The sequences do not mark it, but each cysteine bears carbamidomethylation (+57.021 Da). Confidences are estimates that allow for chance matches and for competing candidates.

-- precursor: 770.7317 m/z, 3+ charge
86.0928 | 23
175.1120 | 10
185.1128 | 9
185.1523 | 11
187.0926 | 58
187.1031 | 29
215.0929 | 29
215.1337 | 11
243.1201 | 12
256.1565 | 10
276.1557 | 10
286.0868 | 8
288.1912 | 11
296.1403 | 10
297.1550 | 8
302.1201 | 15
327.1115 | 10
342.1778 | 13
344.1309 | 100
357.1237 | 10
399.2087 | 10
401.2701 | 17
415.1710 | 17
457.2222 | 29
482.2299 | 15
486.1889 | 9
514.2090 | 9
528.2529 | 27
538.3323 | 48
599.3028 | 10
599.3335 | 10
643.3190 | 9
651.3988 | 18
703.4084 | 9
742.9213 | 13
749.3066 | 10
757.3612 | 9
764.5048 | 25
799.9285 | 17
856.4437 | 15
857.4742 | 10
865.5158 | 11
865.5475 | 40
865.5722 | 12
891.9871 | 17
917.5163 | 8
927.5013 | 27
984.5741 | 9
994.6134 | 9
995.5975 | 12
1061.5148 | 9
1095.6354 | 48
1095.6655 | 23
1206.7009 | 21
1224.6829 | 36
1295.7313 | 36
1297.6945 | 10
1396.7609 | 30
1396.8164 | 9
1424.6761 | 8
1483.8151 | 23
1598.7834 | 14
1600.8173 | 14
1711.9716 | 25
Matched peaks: 764.5048 = y6, 865.5722 = y7, 994.6134 = y8, 1095.6655 = y9, 1224.6829 = y10, 1295.7313 = y11, 1396.7609 = y12, 1483.8151 = y13, 799.9285 = y14²⁺, 891.9871 = y16²⁺, 927.5013 = y17²⁺, 457.2222 = b4, 599.3028 = b6, 1206.7009 = y10-H2O
Possible sequences:
1. DVEIAAIN[+0.9840]STAETETLLHLIR, secure, 98%
PTMs: deamidation on N8
Elemental formula: C100H168N26O36
Monoisotopic mass: 2309.2115 Da
Precursor error: -16.5 ppm
Explained intensity: 26%
Bond coverage: 12 of 20
From protein: Type I glyceraldehyde-3-phosphate dehydrogenase (gap, A0AAE7P599)
Species: Helicobacter pylori
Observed mass: 2309.173 Da

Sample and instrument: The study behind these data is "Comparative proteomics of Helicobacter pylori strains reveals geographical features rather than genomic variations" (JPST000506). The sample: organism: Helicobacter pylori. Proteolysis was carried out with trypsin.